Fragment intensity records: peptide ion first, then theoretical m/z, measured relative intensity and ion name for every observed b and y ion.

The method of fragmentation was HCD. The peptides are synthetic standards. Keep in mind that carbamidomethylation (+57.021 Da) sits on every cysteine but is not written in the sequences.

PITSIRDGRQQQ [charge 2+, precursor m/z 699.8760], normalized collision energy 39
(147.0764 14) "y1"
(211.1441 87) "b2"
(275.1350 6) "y2"
(312.1918 33) "b3"
(399.2238 14) "b4"
(403.1936 3) "y3"
(444.2257 8) "y7^2"
(498.7829 20) "b9^2"
(500.7678 7) "y8^2"
(544.2838 12) "y9^2"
(559.2947 4) "y4"
(562.8122 14) "b10^2"
(594.8076 16) "y10^2"
(616.3162 100) "y5"
(626.8415 11) "b11^2"
(651.3497 12) "y11^2"
(668.4090 10) "b6"
(731.3431 33) "y6"
(783.4359 38) "b7"

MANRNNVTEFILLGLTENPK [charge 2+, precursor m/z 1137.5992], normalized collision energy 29
(147.1128 9) "y1"
(244.1656 100) "y2"
(358.2085 46) "y3"
(473.2289 13) "b4"
(487.2511 27) "y4"
(588.2988 39) "y5"
(589.2746 26) "b10^2"
(645.8166 29) "b11^2"
(701.3828 12) "y6"
(702.3586 22) "b12^2"
(758.4043 70) "y7"
(787.4114 19) "b14^2"
(800.3832 21) "b7"
(871.4883 25) "y8"
(901.4308 11) "b8"
(984.5724 43) "y9"
(1030.4735 28) "b9"
(1177.5419 22) "b10"
(1290.6260 52) "b11"
(1403.7100 43) "b12"
(1474.8152 9) "y13"
(1516.7941 50) "b13"
(1686.8995 22) "b15"
(1687.9265 14) "y15"
(1916.9899 18) "b17"

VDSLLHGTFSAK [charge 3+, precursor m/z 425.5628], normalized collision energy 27
(147.1128 13) "y1"
(215.1026 19) "b2"
(218.1499 7) "y2"
(302.1347 1) "b3"
(305.1819 5) "y3"
(333.1845 1) "b6^2"
(374.1928 40) "y7^2"
(412.2191 1) "b8^2"
(415.2187 1) "b4"
(430.7349 26) "y8^2"
(452.2504 4) "y4"
(487.2769 10) "y9^2"
(528.3028 1) "b5"
(529.2693 1) "b10^2"
(530.7929 57) "y10^2"
(553.2980 4) "y5"
(588.3064 100) "y11^2"
(610.3195 36) "y6"
(747.3784 34) "y7"
(823.4308 1) "b8"
(860.4625 11) "y8"
(973.5466 1) "y9"